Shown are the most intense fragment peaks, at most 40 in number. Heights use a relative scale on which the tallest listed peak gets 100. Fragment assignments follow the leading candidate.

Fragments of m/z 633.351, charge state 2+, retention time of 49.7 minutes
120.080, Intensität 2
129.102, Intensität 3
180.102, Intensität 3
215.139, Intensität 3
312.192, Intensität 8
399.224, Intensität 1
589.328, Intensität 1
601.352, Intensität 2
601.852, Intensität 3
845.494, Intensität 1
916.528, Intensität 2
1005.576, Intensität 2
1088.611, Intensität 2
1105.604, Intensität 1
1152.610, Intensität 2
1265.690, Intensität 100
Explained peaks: immonium F at 120.080; prec-CH4SO²⁺ at 601.352; y9 at 1005.576; y10-CH4SO at 1088.611; b9 at 1105.604; y10 at 1152.610; prec at 1265.690
First choice: IM(ox)DFNVKKLAA [good, 90%]
Monoisotopic mass: 1264.6849 Da
Intensity explained: 80%
Cleavages seen: 3 of 10
From protein: Endophilin-B1 (SH3GLB1, Q9Y371)
Residues: 3-13
Protein's organism: Homo sapiens
Observed mass: 1264.687 Da
Residues the ladder does not order: D3-L9

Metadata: Sample: Homo sapiens. Sample conditions: run type: fraction series; strain: SK-N-MC expressing HLA-A*02:01; material: cells; health: Ewing sarcoma; treatment: untreated; extract: HLA class I peptides (bb7.2 immunoprecipitation); fraction: 3. No protease was used to prepare these peptides. What were the spectra measured on? Orbitrap Fusion.